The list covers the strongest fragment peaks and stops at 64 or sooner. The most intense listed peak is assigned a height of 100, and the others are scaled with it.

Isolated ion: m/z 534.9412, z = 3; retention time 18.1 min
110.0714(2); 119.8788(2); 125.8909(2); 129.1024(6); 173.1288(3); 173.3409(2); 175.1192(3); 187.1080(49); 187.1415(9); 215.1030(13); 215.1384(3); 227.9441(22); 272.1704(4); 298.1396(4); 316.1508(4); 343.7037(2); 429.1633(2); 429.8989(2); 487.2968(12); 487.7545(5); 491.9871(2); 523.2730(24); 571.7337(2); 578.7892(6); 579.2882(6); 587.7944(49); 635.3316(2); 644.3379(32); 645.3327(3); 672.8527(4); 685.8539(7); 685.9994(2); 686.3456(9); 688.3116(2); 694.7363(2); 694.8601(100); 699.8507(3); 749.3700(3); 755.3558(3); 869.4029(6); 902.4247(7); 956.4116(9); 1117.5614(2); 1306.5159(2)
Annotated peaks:
y1 175.1192
y2 272.1704
y4 487.2968
y8(2+) 487.7545
y9(2+) 523.2730
y10(2+) 587.7944
y11(2+) 644.3379
y12(2+) 694.8601
b2 215.1030
b3 316.1508
y10-18(2+) 578.7892
y11-18(2+) 635.3316
y12-18(2+) 685.8539
y12-17(2+) 686.3456
b3-18 298.1396
a2 187.1080
internal TL 215.1384
y10-18(2+) 13C 579.2882
Rank 1: DVTLEASREN(+0.98)SKPR
Assignment confidence: 0.95
Monoisotopic mass: 1601.8009 Da | Explained intensity: 76% | Backbone bonds with an ion: 8 of 13 | Residues the ladder does not order: D1-V2, S7-N10, S11-K12

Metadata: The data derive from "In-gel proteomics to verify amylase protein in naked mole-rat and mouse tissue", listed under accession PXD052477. Organisms in this study: Mus musculus and Heterocephalus glaber. Enzymatic digestion was performed using trypsin. How were the spectra acquired? On Orbitrap Exploris 480, using HCD.